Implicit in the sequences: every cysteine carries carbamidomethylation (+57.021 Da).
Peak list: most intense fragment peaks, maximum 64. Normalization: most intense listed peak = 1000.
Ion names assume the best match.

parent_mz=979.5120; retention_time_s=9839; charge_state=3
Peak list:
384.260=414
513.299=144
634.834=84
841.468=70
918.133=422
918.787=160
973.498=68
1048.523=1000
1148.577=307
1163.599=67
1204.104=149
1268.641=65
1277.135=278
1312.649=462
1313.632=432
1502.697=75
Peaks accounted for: 1048.523: y19^2, 1312.649: y24^2, 918.133: y25^3, 384.260: b4, 1148.577: y21^2, 1277.135: y23^2, 1204.104: y22-NH3^2, 513.299: b5, 1502.697: y14, 841.468: b8, 973.498: b18^2, 1163.599: y11, 1268.641: y23-NH3^2
Matches: {"ALKAEQSLPVFIHSHDTAGLAAMCQLK": 0.90}
Cleavages seen: 9 of 26
Source protein: Pyruvate carboxylase subunit B (pycB, Q88C37)
Location: 192-218
Organism: Pseudomonas putida

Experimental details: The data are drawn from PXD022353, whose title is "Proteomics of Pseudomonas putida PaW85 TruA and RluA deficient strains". This one is from Pseudomonas putida KT2440. Recorded for this sample: strain: PaW85 (KT2440 isogenic); material: whole cells; genotype: wild type; medium: M9 glucose + casamino acids; time: mid-log phase. For digestion, trypsin was used. The instrument in this experiment was LTQ Orbitrap XL.